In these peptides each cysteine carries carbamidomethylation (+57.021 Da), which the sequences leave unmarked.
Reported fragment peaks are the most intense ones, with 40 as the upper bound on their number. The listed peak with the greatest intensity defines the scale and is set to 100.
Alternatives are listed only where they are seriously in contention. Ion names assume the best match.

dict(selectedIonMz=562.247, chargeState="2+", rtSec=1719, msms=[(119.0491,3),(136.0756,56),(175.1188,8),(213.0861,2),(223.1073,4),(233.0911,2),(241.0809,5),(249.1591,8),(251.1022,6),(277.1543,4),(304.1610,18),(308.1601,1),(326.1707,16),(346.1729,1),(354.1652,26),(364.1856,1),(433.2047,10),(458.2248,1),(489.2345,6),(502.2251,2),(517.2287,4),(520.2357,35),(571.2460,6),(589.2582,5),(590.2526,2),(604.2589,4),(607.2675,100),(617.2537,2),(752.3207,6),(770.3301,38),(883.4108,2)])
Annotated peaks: 175.1188 [y1]; 304.1610 [y2]; 433.2047 [y3]; 520.2357 [y4]; 607.2675 [y5]; 770.3301 [y6]; 883.4108 [y7]; 241.0809 [b2]; 354.1652 [b3]; 517.2287 [b4]; 604.2589 [b5]; 502.2251 [y4-H2O]; 589.2582 [y5-H2O]; 752.3207 [y6-H2O]; 213.0861 [a2]; 326.1707 [a3]; 489.2345 [a4]; 223.1073 [YS-CO internal]; 233.0911 [YS-H2O internal]; 249.1591 [IY-CO internal]; 251.1022 [YS internal]; 277.1543 [IY internal]; 346.1729 [IYS-H2O internal]; 364.1856 [IYS internal]; 136.0756 [Y immonium]
Best hit: [Gln->pyro-Glu]-QEIYSSEER
Conf.: very strong
Other possibilities: none
Mods: cyclisation to pyroglutamate on the N-terminus; Monoisotopic mass: 1122.4829 Da; Bond coverage: 7 of 8; Neutral mass: 1122.479 Da; Residues whose order the peaks leave open: Q1-E2

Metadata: Species: Homo sapiens. The enzyme used for digestion was trypsin. Spectra were acquired by HCD fragmentation.